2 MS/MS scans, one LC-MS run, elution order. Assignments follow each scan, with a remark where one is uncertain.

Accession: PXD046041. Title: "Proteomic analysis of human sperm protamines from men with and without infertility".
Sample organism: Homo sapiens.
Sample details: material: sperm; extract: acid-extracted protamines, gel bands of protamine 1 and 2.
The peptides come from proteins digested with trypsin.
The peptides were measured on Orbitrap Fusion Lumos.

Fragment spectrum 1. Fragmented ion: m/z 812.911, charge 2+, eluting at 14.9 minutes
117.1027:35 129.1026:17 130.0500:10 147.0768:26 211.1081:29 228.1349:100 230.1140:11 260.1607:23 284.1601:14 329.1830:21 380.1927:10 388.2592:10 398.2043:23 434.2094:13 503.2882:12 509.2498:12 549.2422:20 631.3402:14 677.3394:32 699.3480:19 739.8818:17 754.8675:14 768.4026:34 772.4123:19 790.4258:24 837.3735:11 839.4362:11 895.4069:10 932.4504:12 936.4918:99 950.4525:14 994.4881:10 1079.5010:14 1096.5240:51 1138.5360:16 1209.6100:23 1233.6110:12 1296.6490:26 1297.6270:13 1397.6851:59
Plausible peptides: none found

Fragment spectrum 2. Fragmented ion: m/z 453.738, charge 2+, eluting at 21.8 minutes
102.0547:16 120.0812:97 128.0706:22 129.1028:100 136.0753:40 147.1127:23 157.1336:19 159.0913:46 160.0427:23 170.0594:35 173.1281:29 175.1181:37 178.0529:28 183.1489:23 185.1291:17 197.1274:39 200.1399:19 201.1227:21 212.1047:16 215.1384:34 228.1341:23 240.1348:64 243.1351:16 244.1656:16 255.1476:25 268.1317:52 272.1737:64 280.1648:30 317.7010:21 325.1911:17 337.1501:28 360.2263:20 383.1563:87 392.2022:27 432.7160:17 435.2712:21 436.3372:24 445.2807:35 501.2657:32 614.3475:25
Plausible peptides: unknown